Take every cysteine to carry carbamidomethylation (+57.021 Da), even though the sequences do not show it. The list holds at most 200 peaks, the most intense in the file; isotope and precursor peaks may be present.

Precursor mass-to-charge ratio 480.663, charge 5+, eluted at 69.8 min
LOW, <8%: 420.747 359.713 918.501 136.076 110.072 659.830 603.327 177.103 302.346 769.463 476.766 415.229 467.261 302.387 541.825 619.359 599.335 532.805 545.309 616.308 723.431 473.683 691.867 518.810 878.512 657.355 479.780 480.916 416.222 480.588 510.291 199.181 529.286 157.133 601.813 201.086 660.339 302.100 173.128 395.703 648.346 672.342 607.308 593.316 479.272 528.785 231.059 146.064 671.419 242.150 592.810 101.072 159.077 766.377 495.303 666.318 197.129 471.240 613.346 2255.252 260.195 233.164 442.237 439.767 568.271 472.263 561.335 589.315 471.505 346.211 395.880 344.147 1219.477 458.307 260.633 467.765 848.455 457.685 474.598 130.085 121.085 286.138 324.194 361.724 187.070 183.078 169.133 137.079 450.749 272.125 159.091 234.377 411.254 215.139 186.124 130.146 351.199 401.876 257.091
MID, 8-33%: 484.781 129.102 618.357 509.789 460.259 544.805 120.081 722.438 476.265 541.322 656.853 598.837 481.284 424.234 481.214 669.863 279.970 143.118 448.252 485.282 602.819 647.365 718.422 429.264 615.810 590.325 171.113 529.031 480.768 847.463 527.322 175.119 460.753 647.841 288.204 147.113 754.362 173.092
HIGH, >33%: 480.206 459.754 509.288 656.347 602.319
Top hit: LRKELEAQLDDAVAEASKERK
Posterior probability: 99%
Formula: C101H175N31O36 | Protein: Serine/threonine-protein kinase MRCK beta (CDC42BPB, Q9Y5S2) | Precursor neutral mass: 2398.279 Da | Order not shown by the fragments: L1-E6, S17-R20
Fragment matches:
101.072	Q immonium
129.102	y(1)-H2O
130.085	y(1)-NH3
143.118	internal AV-CO
147.113	y(1)
159.077	internal AS
171.113	internal AV
173.092	internal EA-CO
183.078	internal EA-H2O
187.070	internal DA
201.086	internal EA
231.059	internal DD
242.150	internal QL
272.125	internal AEA
286.138	internal DAV
302.100	internal DDA
324.194	y(5)(2+)
344.147	internal LDD
351.199	y(6)-NH3(2+)
359.713	y(6)(2+)
401.876	y(11)(3+)
415.229	y(3)-NH3
420.747	b(7)(2+)
424.234	y(7)(2+)
450.749	y(8)-H2O(2+)
459.754	y(8)(2+)
460.259	y(8)(2+)+i
476.265	b(8)-NH3(2+)
476.766	b(8)-NH3(2+)+i
484.781	b(8)(2+)
485.282	b(8)(2+)+i
509.288	y(9)(2+)
509.789	y(9)(2+)+i
510.291	y(9)(2+)+2i
532.805	b(9)-NH3(2+)
541.322	b(9)(2+)
541.825	b(9)(2+)+i
544.805	y(10)(2+)
545.309	y(10)(2+)+i
590.325	b(10)-NH3(2+)
593.316	y(11)-H2O(2+)
598.837	b(10)(2+)
599.335	b(10)(2+)+i
602.319	y(11)(2+)
602.819	y(11)(2+)+i
647.841	b(11)-NH3(2+)
648.346	b(11)-NH3(2+)+i
656.347	b(11)(2+)
656.853	b(11)(2+)+i
657.355	b(11)(2+)+2i
659.830	y(12)(2+)
691.867	b(12)(2+)
718.422	y(6)
769.463	b(6)
847.463	y(7)
918.501	y(8)

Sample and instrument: organism=Homo sapiens. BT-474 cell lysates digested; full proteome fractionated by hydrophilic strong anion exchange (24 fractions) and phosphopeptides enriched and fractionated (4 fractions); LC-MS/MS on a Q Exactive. Conditions of this sample: material: cultured breast cancer cells. Cleavage enzyme: trypsin. MS2 fragmentation method: HCD.